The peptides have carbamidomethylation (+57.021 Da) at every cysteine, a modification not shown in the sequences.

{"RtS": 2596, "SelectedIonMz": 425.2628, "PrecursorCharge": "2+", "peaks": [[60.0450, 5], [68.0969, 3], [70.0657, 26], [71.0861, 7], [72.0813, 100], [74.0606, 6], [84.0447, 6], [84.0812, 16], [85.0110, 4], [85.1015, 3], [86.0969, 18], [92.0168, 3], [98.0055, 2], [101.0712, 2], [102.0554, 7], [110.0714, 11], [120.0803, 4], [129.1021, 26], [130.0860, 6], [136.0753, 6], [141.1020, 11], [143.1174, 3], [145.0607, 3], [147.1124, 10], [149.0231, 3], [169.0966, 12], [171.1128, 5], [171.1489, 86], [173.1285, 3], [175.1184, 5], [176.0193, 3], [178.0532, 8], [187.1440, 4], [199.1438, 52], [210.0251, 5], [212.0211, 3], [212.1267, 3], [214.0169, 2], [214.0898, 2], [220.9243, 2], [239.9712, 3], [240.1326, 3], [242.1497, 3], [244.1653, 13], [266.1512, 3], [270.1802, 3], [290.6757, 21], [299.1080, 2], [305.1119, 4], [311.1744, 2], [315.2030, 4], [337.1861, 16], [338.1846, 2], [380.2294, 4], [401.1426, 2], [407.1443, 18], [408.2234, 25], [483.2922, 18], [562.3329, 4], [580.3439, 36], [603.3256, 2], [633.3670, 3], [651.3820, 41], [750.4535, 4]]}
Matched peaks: 147.1124 -> y1 +K, 244.1653 -> y2 +P, 315.2030 -> y3 +A, 483.2922 -> y5 +PA, 242.1497 -> y5²⁺, 580.3439 -> y6 +P, 290.6757 -> y6²⁺, 651.3820 -> y7 +A, 750.4535 -> y8 +V, 199.1438 -> b2 +VV, 270.1802 -> b3 +A, 129.1021 -> y1-H2O, 130.0860 -> y1-NH3, 171.1489 -> a2, 141.1020 -> int AP-CO, 143.1174 -> int VA-CO, 169.0966 -> int AP, 171.1128 -> int VA, 240.1326 -> int PAA, 266.1512 -> int APP, 337.1861 -> int APPA, 70.0657 -> P immonium, 72.0813 -> V immonium, 84.0812 -> K-NH3 immonium
Plausible peptides:
* VVAPPAAPK (prob. 0.99)
Calculated monoisotopic mass: 848.5120 Da
Backbone bonds with an ion: 7 of 8
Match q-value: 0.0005

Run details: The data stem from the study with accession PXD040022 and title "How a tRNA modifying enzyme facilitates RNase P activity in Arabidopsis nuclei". The sample originates from Nicotiana benthamiana. The sample: material: leaves; extract: immunoprecipitation. Proteolysis was carried out with trypsin. MS used: Q Exactive.